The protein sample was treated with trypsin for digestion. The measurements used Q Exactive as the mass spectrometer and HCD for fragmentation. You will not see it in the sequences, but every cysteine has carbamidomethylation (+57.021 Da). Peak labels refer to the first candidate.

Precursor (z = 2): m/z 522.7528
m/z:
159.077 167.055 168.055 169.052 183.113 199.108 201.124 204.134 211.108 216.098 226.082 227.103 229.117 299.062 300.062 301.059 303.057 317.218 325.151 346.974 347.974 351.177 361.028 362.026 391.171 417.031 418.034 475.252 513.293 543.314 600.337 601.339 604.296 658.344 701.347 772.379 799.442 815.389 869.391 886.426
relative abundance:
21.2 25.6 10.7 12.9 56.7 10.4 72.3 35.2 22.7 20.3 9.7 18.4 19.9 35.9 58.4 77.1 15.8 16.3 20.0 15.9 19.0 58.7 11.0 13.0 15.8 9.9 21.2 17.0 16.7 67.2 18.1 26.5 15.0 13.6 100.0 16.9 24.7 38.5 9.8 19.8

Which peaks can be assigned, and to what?
b2 159.077; y2 204.134; y3 317.218; y5 543.314; y6 658.344; y7 772.379; y8 886.426

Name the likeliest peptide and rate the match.
SANNDPEIGK - near certain, 99%

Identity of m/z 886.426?
The ion observed at m/z 886.426 is y8. It represents the last 8 residues (NNDPEIGK), charge 1+.